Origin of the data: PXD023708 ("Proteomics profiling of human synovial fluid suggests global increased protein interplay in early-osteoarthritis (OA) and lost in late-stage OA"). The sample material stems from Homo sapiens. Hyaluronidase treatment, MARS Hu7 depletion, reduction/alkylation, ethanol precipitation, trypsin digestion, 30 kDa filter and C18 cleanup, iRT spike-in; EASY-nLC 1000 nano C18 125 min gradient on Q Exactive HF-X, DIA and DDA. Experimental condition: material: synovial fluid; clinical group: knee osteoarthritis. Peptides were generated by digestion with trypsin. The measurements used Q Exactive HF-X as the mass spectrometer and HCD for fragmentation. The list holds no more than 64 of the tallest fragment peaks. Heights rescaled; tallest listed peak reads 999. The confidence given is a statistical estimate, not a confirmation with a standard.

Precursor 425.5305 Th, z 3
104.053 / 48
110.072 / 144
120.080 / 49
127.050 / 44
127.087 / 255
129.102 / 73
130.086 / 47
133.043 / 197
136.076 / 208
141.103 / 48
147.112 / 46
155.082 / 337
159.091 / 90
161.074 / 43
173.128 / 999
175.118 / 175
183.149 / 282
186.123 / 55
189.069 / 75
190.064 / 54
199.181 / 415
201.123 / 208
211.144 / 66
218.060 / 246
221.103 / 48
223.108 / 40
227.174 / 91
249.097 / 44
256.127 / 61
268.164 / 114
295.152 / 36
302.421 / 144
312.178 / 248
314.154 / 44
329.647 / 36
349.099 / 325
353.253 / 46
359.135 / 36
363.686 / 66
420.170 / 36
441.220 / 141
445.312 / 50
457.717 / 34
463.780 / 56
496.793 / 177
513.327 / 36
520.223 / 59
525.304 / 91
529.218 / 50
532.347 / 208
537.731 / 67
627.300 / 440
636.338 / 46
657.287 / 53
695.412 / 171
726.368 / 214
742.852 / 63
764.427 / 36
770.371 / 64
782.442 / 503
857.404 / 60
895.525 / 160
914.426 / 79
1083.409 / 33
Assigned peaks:
| m/z | ion |
|---|---|
| 175.118 | y1 |
| 312.178 | y2 |
| 441.220 | y3 |
| 627.300 | y4 |
| 314.154 | y4^2 |
| 726.368 | y5 |
| 363.686 | y5^2 |
| 857.404 | y6 |
| 914.426 | y7 |
| 457.717 | y7^2 |
| 537.731 | y8^2 |
| 201.123 | b2 |
| 295.152 | y2-NH3 |
| 529.218 | y8-NH3^2 |
| 173.128 | a2 |
| 349.099 | internal-C[Carbamidomethyl]GM |
| 104.053 | imm. M |
| 110.072 | imm. H |
| 133.043 | imm. C(cam) |
| 159.091 | imm. W |
ID: SLC[Carbamidomethyl]GMVWEHR
Certainty: 0.99
Monoisotopic mass: 1273.5696 Da
Precursor mass error: +0.1 ppm
Share of listed intensity explained: 43%
Protein: Complement factor B (CFB, P00751)
Taxon: Homo sapiens